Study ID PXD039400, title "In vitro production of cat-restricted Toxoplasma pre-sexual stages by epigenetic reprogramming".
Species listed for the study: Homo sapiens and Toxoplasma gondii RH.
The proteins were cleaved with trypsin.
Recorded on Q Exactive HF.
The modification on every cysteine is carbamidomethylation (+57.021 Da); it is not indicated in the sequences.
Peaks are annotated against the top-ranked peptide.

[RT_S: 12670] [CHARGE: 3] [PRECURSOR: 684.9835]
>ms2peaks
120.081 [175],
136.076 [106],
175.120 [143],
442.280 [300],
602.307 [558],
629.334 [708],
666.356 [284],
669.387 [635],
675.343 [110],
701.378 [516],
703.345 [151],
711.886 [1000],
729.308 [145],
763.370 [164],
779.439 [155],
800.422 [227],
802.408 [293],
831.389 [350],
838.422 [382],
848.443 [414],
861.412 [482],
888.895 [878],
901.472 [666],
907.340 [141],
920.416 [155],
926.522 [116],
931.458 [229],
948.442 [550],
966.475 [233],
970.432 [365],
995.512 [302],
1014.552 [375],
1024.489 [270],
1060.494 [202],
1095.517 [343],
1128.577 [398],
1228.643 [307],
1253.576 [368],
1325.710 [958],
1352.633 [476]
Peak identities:
ion	m/z
y1 +R	175.120
y4 +PVA	442.280
y5 +C	602.307
y6 +V	701.378
y7 +F	848.443
y8 +F	995.512
y14++	831.389
y15++ +D	888.895
y16++ +Y	970.432
F immonium	120.081
Y immonium	136.076
Top candidate: IYDAIEESDFFVCPVAR plus a sodium ion in place of a proton (+21.982 Da), site not determined (probable)
Source protein: phosphoserine transaminase (TGRH88_058720, A0A7J6JT07) | Position in protein: 340-356